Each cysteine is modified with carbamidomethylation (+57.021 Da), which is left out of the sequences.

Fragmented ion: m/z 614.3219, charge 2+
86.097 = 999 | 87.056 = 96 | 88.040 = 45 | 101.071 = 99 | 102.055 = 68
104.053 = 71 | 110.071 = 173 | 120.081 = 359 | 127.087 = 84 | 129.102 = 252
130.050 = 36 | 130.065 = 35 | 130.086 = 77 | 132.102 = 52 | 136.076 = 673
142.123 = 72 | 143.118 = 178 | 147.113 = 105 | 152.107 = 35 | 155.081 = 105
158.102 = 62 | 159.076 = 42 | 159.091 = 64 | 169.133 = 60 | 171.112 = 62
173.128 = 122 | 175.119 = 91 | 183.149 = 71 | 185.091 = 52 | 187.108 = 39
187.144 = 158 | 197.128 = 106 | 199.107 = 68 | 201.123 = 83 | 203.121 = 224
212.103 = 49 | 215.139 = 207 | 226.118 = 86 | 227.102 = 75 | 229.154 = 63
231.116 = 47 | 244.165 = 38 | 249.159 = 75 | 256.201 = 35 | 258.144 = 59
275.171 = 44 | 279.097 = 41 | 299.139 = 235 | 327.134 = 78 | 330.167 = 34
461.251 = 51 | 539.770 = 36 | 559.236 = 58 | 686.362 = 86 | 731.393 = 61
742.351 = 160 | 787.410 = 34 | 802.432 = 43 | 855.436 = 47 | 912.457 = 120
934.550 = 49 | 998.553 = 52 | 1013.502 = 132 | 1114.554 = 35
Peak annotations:
  175.119 y1
  742.351 y5
  855.436 y6
  912.457 y7
  1013.502 y8
  1114.554 y9
  215.139 b2
  197.128 b2-H2O
  187.144 a2
  143.118 internal GI-CO
  159.076 internal TG
  171.112 internal GI
  86.097 immonium L/I
  101.071 immonium Q
  102.055 immonium E
  120.081 immonium F
  136.076 immonium Y
Suggested sequence: LTTGIEYQFR (0.99)
Intensity explained: 50%; Bond coverage: 6 of 9; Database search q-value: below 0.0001; Protein match: Titin isoform X1 (ttn.2, A0AC58GHF7); Residues: 19922-19931; Protein's organism: Danio rerio; Neutral mass: 1226.629 Da; Residues the ladder does not order: E6-F9

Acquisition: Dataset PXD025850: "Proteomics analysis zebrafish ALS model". The biological material was derived from Danio rerio. Conditions of this sample: material: whole larvae; time: 6 days post fertilization. Digestion of the proteins employed trypsin. Spectra were acquired on Q Exactive.